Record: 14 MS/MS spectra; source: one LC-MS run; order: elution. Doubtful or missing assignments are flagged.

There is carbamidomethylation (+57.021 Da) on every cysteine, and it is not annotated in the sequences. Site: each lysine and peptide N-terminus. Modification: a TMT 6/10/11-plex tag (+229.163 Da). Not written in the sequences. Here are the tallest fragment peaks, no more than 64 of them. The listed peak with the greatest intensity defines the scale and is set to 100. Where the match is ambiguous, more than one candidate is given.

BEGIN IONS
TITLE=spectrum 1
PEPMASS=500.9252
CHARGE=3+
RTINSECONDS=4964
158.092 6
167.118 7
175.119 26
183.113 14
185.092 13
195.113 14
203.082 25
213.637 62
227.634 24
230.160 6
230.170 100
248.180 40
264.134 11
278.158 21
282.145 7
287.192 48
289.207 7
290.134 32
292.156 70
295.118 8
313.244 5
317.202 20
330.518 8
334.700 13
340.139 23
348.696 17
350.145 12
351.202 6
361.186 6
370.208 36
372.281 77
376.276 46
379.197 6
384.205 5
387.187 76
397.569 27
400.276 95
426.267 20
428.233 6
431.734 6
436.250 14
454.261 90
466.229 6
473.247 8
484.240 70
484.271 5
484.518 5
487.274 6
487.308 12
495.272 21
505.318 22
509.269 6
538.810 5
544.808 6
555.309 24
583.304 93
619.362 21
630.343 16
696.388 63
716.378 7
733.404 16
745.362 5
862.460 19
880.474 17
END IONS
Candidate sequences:
1) SHELPSHPPPSS (prob. 99%)
Peak identities:
230.170 → whole tag
583.304 → b_3+
454.261 → b_2+
387.187 → y_4+
292.156 → b_3++
484.240 → y_5+
696.388 → b_4+
290.134 → y_3+
555.309 → a_3+
227.634 → b_2++
426.267 → a_2+
317.202 → b_1+
862.460 → b_6-H2O+
348.696 → b_4++
880.474 → b_6+
195.113 → internal PP
436.250 → b_2-H2O+
185.092 → internal PS
264.134 → internal PPS-H2O
282.145 → internal PPS
167.118 → internal PP-CO
289.207 → a_1+
466.229 → y_5-H2O+
509.269 → b_7++
379.197 → internal PPPS
431.734 → b_6-H2O++

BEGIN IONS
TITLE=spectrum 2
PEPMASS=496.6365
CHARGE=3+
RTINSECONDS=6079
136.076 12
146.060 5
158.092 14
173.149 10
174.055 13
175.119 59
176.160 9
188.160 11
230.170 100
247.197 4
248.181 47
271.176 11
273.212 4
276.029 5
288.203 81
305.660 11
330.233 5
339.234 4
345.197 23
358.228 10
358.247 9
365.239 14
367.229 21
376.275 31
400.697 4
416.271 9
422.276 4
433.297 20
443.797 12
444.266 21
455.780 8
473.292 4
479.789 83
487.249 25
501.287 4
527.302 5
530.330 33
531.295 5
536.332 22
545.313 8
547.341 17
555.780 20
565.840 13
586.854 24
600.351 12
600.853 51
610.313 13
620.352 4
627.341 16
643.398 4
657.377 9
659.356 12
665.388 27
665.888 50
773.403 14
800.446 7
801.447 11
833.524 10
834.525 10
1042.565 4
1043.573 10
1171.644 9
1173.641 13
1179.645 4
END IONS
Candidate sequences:
1) QKQDLEIR (prob. 99%)
Peak identities:
230.170 → whole tag
479.789 → b_4++
288.203 → y_2+
175.119 → y_1+
600.853 → b_6++
530.330 → y_4+
536.332 → b_5++
627.341 → y_5-H2O+
158.092 → y_1-NH3+
565.840 → y_7++
271.176 → y_2-NH3+
358.228 → b_1+
358.247 → b_2++
330.233 → a_1+
422.276 → b_3++

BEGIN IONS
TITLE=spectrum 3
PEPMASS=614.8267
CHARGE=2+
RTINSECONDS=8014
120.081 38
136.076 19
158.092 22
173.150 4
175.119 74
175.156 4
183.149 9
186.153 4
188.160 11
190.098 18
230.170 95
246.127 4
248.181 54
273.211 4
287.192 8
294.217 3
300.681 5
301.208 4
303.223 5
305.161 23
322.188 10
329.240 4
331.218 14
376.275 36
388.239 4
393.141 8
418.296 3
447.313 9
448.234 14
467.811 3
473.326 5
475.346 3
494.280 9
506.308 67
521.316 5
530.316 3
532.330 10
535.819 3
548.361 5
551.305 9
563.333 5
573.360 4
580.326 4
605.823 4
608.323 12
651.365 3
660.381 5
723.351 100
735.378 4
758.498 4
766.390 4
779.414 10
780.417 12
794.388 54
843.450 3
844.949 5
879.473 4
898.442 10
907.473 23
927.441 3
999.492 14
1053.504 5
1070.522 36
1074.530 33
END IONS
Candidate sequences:
1) TYNDALFR (prob. 99%)
Peak identities:
723.351 → b_4+
230.170 → whole tag
175.119 → y_1+
506.308 → y_4+
794.388 → b_5+
120.081 → immonium F
305.161 → y_2-NH3+
907.473 → b_6+
158.092 → y_1-NH3+
136.076 → immonium Y
331.218 → b_1+
608.323 → b_3+
898.442 → y_7+
322.188 → y_2+
494.280 → b_2+
393.141 → internal YND
303.223 → a_1+
766.390 → a_5+
605.823 → parent-H2O++
879.473 → a_6+
580.326 → a_3+
735.378 → y_6+

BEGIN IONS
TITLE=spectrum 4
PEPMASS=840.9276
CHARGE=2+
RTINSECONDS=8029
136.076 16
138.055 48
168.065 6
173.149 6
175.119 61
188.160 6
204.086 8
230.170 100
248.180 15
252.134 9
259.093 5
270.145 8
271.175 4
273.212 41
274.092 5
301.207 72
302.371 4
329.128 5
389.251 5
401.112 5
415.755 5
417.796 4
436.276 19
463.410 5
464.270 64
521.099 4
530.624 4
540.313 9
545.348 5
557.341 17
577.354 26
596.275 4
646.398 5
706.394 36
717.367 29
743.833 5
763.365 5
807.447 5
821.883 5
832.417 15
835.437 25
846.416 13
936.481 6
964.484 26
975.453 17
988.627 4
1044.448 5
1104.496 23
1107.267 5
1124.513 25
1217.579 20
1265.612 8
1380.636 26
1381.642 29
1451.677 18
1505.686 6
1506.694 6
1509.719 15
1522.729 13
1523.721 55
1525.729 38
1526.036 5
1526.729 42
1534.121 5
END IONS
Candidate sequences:
1) AYLEEECPATLR (prob. 99%)
Peak identities:
230.170 → whole tag
301.207 → b_1+
464.270 → b_2+
175.119 → y_1+
273.212 → a_1+
706.394 → b_4+
717.367 → y_6+
1381.642 → y_11+ isotope
964.484 → b_6+
577.354 → b_3+
1380.636 → y_11+
1124.513 → b_7+
835.437 → b_5+
1104.496 → y_9+
1217.579 → y_10+
436.276 → a_2+
557.341 → y_5+
975.453 → y_8+
136.076 → immonium Y
832.417 → parent-NH3++
846.416 → y_7+
252.134 → internal PAT-H2O
540.313 → y_5-NH3+
270.145 → internal PAT
936.481 → a_6+
807.447 → a_5+
259.093 → internal EE
329.128 → internal CPA
389.251 → y_3+
271.175 → y_2-NH3+

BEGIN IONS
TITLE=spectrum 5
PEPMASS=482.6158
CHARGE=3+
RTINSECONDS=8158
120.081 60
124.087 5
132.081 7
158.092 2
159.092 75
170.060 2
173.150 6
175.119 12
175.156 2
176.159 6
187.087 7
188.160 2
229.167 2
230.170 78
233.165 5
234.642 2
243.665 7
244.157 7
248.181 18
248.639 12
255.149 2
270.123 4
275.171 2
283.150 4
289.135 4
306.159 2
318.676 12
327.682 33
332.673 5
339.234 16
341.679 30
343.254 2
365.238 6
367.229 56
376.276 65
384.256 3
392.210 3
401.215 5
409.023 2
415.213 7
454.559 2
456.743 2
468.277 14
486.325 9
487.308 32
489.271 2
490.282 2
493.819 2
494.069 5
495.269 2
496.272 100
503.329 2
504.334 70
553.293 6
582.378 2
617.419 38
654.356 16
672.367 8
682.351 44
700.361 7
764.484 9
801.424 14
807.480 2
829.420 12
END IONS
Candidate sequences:
1) HEWFLQK (prob. 99%)
Peak identities:
496.272 → b_2+
230.170 → whole tag
159.092 → immonium W
504.334 → y_2+
376.276 → y_1+
120.081 → immonium F
367.229 → b_1+
682.351 → b_3+
617.419 → y_3+
487.308 → y_2-NH3+
341.679 → b_3++
654.356 → a_3+
339.234 → a_1+
801.424 → a_4+
468.277 → a_2+
829.420 → b_4+
248.639 → b_2++
764.484 → y_4+
486.325 → y_2-H2O+
244.157 → y_2-NH3++
415.213 → b_4++
332.673 → b_3-H2O++

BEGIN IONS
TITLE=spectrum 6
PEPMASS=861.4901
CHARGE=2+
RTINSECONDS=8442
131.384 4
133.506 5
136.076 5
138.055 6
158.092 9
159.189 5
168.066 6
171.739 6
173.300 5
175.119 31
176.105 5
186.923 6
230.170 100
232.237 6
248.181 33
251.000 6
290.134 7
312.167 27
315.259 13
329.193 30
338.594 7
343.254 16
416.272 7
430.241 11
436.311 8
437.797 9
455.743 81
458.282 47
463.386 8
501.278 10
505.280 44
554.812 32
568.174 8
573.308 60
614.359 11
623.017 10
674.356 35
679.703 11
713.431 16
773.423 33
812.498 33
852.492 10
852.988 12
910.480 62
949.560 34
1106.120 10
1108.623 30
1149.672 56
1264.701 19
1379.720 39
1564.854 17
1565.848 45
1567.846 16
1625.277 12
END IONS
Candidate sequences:
1) LDDTVHVVIATPGR (prob. 99%)
Peak identities:
230.170 → whole tag
910.480 → b_6+
573.308 → b_3+
1149.672 → y_11+
458.282 → b_2+
505.280 → b_7++
1379.720 → y_13+
674.356 → b_4+
949.560 → y_9+
812.498 → y_8+
773.423 → b_5+
554.812 → b_8++
175.119 → y_1+
329.193 → y_3+
1108.623 → b_8+
312.167 → y_3-NH3+
1264.701 → y_12+
713.431 → y_7+
343.254 → b_1+
315.259 → a_1+
852.988 → parent-H2O++ isotope
430.241 → y_4+
614.359 → y_6+
501.278 → y_5+
852.492 → parent-H2O++
158.092 → y_1-NH3+

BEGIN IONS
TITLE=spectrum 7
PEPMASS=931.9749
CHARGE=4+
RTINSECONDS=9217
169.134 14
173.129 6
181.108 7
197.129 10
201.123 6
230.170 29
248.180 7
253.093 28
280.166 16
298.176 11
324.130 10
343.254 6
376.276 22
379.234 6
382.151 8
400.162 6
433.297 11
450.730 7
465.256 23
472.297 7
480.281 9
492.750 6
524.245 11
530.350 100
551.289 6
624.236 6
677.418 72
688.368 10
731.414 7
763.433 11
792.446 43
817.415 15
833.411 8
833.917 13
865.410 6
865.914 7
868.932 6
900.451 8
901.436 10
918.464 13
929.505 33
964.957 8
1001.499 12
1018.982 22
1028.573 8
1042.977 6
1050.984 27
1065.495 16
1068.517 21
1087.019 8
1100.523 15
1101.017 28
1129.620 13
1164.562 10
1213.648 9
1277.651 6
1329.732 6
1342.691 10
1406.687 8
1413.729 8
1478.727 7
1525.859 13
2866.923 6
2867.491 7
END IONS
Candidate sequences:
1) LESEETM(+15.99)VLEAHDAQGDVPVTVTVHDFPGK (prob. 99%)
Peak identities:
530.350 → y_3+
677.418 → y_4+
792.446 → y_5+
929.505 → y_6+
230.170 → whole tag
1101.017 → b_18++ isotope
253.093 → internal HD
1050.984 → b_17++
465.256 → y_6++
376.276 → y_1+
280.166 → internal PVT-H2O
1065.495 → b_7+
817.415 → b_5+
1100.523 → b_18++
169.134 → internal VP-CO
1525.859 → y_12+
918.464 → b_6+
1129.620 → y_8+
1001.499 → b_7-CH4SO+
298.176 → internal PVT
763.433 → y_12++
433.297 → y_2+
1342.691 → b_10-CH4SO+
197.129 → internal VP
1164.562 → b_8+
688.368 → b_4+
324.130 → internal AHD
1213.648 → b_9-CH4SO+
1413.729 → b_11-CH4SO+
900.451 → b_6-H2O+
1028.573 → y_7+
1406.687 → b_10+
964.957 → b_15++
472.297 → b_2+
865.914 → b_13++ isotope
1277.651 → b_9+
1329.732 → y_10+
173.129 → internal VT-CO
201.123 → internal VT
865.410 → b_13++
343.254 → b_1+
400.162 → internal HDF

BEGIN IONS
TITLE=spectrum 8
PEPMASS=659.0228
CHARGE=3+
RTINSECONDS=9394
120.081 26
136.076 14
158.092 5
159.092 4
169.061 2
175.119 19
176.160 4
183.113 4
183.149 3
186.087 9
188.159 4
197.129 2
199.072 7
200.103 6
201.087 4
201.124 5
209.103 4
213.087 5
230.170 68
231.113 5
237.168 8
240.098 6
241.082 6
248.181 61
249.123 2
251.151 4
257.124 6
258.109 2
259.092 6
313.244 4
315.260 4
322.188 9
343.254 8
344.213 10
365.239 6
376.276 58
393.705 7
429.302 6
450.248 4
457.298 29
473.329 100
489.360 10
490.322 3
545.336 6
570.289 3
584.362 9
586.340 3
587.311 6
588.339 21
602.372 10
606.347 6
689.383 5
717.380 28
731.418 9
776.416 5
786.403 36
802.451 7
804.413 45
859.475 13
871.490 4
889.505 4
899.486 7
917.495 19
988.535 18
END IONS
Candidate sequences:
1) NLMESLAQGAEEPK (prob. 99%)
Peak identities:
473.329 → y_2+
230.170 → whole tag
376.276 → y_1+
804.413 → b_5+
786.403 → b_5-H2O+
457.298 → b_2+
717.380 → b_4+
588.339 → b_3+
917.495 → b_6+
988.535 → b_7+
859.475 → y_6+
344.213 → b_1+
602.372 → y_3+
584.362 → y_3-H2O+
186.087 → internal QG
731.418 → y_4+
237.168 → y_2++
899.486 → b_6-H2O+
802.451 → y_5+
200.103 → internal AQ
240.098 → internal GAE-H2O
257.124 → internal AQG
241.082 → internal EE-H2O
429.302 → a_2+
259.092 → internal EE
776.416 → a_5+
201.124 → internal SL
689.383 → a_4+
158.092 → internal QG-CO
201.087 → internal AE
889.505 → a_6+
183.113 → internal SL-H2O
258.109 → internal GAE

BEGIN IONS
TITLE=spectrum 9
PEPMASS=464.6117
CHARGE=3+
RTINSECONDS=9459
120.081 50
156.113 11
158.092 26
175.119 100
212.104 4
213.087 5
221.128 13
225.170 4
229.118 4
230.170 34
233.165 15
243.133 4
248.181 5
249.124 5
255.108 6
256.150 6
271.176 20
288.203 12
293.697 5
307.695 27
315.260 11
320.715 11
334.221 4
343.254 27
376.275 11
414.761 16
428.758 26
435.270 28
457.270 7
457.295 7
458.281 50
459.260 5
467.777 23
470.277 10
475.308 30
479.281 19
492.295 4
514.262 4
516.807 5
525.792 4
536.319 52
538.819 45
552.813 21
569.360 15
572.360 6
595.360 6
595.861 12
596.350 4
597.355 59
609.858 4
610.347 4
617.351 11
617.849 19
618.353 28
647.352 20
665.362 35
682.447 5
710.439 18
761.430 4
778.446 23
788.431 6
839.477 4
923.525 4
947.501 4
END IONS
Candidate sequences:
1) LDRLETFLR (prob. 99%)
Peak identities:
175.119 → y_1+
597.355 → b_3-NH3+
536.319 → y_4+
120.081 → immonium F
458.281 → b_2+
665.362 → y_5+
230.170 → whole tag
435.270 → y_3+
307.695 → b_3++
343.254 → b_1+
158.092 → y_1-NH3+
428.758 → b_5++
778.446 → y_6+
467.777 → y_7++
552.813 → b_7++
647.352 → y_5-H2O+
271.176 → y_2-NH3+
479.281 → b_6++
710.439 → b_4-NH3+
221.128 → internal TF-CO
288.203 → y_2+
315.260 → a_1+
470.277 → b_6-H2O++
459.260 → y_7-NH3++
249.124 → internal TF
243.133 → internal LE
514.262 → internal DRLE
839.477 → b_5-NH3+

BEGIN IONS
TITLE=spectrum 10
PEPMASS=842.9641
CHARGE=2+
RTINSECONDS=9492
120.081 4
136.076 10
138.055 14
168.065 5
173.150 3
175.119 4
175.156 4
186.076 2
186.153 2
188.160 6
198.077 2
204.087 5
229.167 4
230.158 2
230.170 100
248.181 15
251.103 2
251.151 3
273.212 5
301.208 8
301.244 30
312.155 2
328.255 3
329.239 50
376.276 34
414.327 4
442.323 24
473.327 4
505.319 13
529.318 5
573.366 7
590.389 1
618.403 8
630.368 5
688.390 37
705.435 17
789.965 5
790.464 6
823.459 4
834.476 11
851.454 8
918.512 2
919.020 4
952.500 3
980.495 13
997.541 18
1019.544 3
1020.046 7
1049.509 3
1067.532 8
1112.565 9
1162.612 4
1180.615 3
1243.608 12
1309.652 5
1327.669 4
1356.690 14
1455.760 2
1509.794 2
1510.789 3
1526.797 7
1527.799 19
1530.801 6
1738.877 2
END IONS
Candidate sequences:
1) VIMDYESLEK (prob. 99%)
Peak identities:
230.170 → whole tag
329.239 → b_1+
688.390 → b_4+
376.276 → y_1+
301.244 → a_1+
442.323 → b_2+
997.541 → y_6+
705.435 → y_4+
1356.690 → y_9+
980.495 → b_6+
505.319 → y_2+
1243.608 → y_8+
834.476 → y_5+
136.076 → immonium Y
1112.565 → y_7+
618.403 → y_3+
851.454 → b_5+
1067.532 → b_7+
573.366 → b_3+
1309.652 → b_9+
414.327 → a_2+
823.459 → a_5+
1162.612 → b_8-H2O+
952.500 → a_6+
1180.615 → b_8+
1049.509 → b_7-H2O+

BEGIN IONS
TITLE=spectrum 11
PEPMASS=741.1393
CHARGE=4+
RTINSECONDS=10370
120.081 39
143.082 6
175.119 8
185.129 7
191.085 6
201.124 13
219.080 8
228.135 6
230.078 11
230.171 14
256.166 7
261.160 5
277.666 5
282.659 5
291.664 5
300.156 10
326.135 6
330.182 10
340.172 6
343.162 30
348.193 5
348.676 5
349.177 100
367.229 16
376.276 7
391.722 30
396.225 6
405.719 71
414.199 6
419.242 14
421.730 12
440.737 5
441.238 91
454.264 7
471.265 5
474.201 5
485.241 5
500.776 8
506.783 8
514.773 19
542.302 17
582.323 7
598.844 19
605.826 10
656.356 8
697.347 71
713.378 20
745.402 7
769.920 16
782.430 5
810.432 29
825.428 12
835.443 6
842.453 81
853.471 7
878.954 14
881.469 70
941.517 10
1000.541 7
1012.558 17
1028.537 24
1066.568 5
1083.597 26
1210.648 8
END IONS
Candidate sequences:
1) HSQDLAFLSMLNDIAAVPATAM(+15.99)PFR (prob. 60%)
2) HSQDLAFLSM(+15.99)LNDIAAVPATAMPFR (prob. 25%)
The site of the modification is ambiguous.
Peak identities for the first candidate:
349.177 → b_4++
441.238 → b_6++
842.453 → y_8-CH4SO+
405.719 → b_5++
697.347 → b_4+
881.469 → b_6+
120.081 → immonium F
343.162 → internal LND
810.432 → b_5+
1083.597 → y_11-CH4SO+
1028.537 → b_7+
514.773 → b_7++
1012.558 → y_10-CH4SO+
367.229 → b_1+
419.242 → y_3+
230.171 → whole tag
201.124 → internal LS
230.078 → internal ND
605.826 → b_9-H2O++
941.517 → y_9-CH4SO+
300.156 → internal DLA
330.182 → internal FLS-H2O
175.119 → y_1+
1210.648 → b_9-H2O+
219.080 → internal SM
745.402 → y_7-CH4SO+
256.166 → internal IAA
185.129 → internal LA
1000.541 → a_7+
582.323 → b_3+
853.471 → a_6+
454.264 → b_2+
414.199 → internal NDIA
340.172 → b_4-H2O++
228.135 → internal LN
143.082 → internal AA
191.085 → internal SM-CO
291.664 → b_3++
474.201 → internal MLND
261.160 → internal FL
348.193 → internal FLS
282.659 → b_3-H2O++

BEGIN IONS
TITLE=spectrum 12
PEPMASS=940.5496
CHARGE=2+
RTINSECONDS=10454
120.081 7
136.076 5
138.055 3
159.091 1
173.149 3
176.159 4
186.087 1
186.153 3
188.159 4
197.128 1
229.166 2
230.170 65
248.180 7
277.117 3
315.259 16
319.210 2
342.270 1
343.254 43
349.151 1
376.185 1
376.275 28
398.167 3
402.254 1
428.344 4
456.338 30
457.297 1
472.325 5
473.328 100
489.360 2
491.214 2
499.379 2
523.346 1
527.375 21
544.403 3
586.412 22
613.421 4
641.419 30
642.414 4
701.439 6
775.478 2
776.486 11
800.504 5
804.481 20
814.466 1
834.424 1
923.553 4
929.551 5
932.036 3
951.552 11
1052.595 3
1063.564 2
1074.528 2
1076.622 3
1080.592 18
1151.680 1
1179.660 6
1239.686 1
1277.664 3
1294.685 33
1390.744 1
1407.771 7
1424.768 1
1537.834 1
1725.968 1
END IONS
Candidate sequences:
1) LLANYFEVDIPK (prob. 99%)
Peak identities:
473.328 → y_2+
230.170 → whole tag
343.254 → b_1+
1294.685 → b_9+
456.338 → b_2+
641.419 → b_4+
376.275 → y_1+
586.412 → y_3+
527.375 → b_3+
804.481 → b_5+
1080.592 → b_7+
315.259 → a_1+
951.552 → b_6+
776.486 → a_5+
120.081 → immonium F
1407.771 → b_10+
701.439 → y_4+
1179.660 → b_8+
136.076 → immonium Y
800.504 → y_5+
929.551 → y_6+
428.344 → a_2+
923.553 → a_6+
613.421 → a_4+
1076.622 → y_7+
277.117 → internal FE
932.036 → parent-NH3++
1052.595 → a_7+
1277.664 → b_9-NH3+
499.379 → a_3+
1063.564 → b_7-NH3+
491.214 → internal FEVD
186.087 → internal AN
1239.686 → y_8+
1424.768 → y_10+
349.151 → internal ANY
376.185 → internal FEV
1390.744 → b_10-NH3+
1537.834 → y_11+

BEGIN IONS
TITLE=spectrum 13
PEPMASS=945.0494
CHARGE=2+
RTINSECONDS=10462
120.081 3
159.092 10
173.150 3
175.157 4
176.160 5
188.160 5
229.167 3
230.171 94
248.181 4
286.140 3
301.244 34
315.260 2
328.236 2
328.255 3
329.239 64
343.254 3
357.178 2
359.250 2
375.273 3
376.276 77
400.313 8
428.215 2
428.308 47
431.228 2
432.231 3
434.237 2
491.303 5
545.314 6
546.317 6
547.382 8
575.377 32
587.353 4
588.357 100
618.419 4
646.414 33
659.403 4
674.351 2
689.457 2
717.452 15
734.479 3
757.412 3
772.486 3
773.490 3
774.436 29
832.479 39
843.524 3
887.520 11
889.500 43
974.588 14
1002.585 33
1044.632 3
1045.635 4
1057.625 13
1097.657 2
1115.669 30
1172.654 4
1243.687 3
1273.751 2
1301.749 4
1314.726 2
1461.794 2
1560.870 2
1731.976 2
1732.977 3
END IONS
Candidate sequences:
1) VVFAADGILWPDK (prob. 99%)
Peak identities:
588.357 → y_3+
230.171 → whole tag
376.276 → y_1+
329.239 → b_1+
428.308 → b_2+
889.500 → b_7+
832.479 → b_6+
301.244 → a_1+
646.414 → b_4+
1002.585 → b_8+
575.377 → b_3+
1115.669 → b_9+
774.436 → y_4+
717.452 → b_5+
974.588 → a_8+
1057.625 → y_7+
887.520 → y_5+
159.092 → immonium W
400.313 → a_2+
547.382 → a_3+
491.303 → y_2+
1301.749 → b_10+
618.419 → a_4+
1172.654 → y_8+
1243.687 → y_9+
286.140 → internal DGI
120.081 → immonium F
757.412 → y_4-NH3+
1461.794 → y_11+
1314.726 → y_10+
689.457 → a_5+
1273.751 → a_10+
357.178 → internal ADGI
1560.870 → y_12+
1097.657 → b_9-H2O+
359.250 → y_1-NH3+

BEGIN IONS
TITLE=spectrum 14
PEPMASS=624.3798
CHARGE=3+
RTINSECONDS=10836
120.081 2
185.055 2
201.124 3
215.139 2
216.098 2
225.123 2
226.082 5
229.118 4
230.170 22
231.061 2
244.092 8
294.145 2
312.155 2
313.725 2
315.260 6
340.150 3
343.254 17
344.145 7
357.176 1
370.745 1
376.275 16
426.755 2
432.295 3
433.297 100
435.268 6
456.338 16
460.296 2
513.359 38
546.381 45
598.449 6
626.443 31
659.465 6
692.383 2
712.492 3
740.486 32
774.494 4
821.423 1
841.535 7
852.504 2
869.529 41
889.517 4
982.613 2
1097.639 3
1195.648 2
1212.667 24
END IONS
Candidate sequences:
1) LLGLNELDDLLGK (prob. 99%)
Peak identities:
433.297 → y_2+
546.381 → y_3+
869.529 → b_6+
513.359 → b_3+
740.486 → b_5+
626.443 → b_4+
1212.667 → b_9+
230.170 → whole tag
343.254 → b_1+
456.338 → b_2+
376.275 → y_1+
244.092 → internal NE
344.145 → internal LDD
841.535 → a_6+
598.449 → a_4+
315.260 → a_1+
659.465 → y_4+
226.082 → internal NE-H2O
229.118 → internal LD
889.517 → y_6+
774.494 → y_5+
712.492 → a_5+
201.124 → internal LD-CO
1097.639 → b_8+
231.061 → internal DD
852.504 → b_6-NH3+
982.613 → b_7+
1195.648 → b_9-NH3+
216.098 → internal NE-CO
357.176 → internal LNE

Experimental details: In terms of species, the sample is from Homo sapiens. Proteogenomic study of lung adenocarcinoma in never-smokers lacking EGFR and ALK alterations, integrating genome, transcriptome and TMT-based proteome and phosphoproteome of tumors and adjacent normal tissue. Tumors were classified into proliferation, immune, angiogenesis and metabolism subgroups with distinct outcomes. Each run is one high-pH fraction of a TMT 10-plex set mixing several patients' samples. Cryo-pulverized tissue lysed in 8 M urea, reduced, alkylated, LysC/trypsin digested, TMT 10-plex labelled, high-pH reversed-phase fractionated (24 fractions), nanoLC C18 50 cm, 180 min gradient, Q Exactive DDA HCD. Sample details: material: lung tissue; clinical group: never-smoker lung adenocarcinoma without EGFR or ALK alteration; extract: tryptic peptides, high-pH reversed-phase fraction, global proteome; fraction: 18. Enzyme: trypsin. Which instrument and fragmentation? Q Exactive and HCD.